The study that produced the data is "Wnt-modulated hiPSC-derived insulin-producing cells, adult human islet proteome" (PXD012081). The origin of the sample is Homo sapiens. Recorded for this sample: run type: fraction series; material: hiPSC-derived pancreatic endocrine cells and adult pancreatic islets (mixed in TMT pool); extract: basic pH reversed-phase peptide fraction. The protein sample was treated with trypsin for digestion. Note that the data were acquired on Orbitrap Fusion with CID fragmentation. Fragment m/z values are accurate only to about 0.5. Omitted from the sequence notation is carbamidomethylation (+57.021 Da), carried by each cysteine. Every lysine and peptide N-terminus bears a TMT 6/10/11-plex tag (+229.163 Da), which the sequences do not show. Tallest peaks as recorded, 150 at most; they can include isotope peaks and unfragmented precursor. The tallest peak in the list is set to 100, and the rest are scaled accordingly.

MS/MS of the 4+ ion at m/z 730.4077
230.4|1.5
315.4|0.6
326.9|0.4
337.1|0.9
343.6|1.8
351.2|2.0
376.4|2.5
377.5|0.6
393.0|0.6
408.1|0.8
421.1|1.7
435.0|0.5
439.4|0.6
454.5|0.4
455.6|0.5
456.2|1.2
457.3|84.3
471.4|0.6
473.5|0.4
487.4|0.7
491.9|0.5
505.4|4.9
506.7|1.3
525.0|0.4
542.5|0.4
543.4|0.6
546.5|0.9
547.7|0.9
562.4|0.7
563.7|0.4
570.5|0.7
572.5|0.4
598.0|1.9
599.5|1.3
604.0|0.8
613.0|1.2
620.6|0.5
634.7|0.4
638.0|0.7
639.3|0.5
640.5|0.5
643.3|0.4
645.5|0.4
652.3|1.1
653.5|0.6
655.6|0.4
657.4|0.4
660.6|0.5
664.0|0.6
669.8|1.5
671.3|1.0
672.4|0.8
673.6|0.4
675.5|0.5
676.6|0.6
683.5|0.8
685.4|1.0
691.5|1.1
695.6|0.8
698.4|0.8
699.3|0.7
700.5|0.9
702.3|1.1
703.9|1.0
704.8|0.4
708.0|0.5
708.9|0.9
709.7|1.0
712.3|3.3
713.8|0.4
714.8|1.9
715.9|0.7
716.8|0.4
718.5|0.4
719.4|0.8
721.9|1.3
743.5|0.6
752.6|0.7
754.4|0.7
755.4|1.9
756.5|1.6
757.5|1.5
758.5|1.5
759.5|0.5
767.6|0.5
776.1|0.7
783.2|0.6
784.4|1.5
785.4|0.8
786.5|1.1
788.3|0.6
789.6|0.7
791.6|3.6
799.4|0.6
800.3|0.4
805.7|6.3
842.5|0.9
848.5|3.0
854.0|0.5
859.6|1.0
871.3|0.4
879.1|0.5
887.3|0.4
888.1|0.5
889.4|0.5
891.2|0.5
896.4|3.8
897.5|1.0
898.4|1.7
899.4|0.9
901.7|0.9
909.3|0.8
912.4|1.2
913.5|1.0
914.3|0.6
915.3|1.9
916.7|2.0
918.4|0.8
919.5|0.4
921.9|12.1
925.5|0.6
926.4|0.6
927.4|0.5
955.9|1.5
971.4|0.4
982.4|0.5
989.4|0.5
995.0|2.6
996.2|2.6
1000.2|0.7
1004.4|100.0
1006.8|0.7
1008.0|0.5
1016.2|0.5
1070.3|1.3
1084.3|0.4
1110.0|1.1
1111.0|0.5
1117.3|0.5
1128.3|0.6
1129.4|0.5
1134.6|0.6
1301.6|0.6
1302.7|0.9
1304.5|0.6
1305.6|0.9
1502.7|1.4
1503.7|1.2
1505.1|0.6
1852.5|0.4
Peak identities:
- 376.4: y1
- 505.4: y2
- 896.4: y11^2
- 377.5: y1 13C
Top hit: LQTLVSEQPNKDVVEQM(+15.99)EK - highly likely, 90%
Precursor mass error: -0.8 ppm | Matched intensity: 3% | Bond coverage: 3 of 18 | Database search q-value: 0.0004 | Protein's organism: Homo sapiens | Precursor neutral mass: 2917.602 Da | Order not shown by the fragments: L1-Q8, P9-M17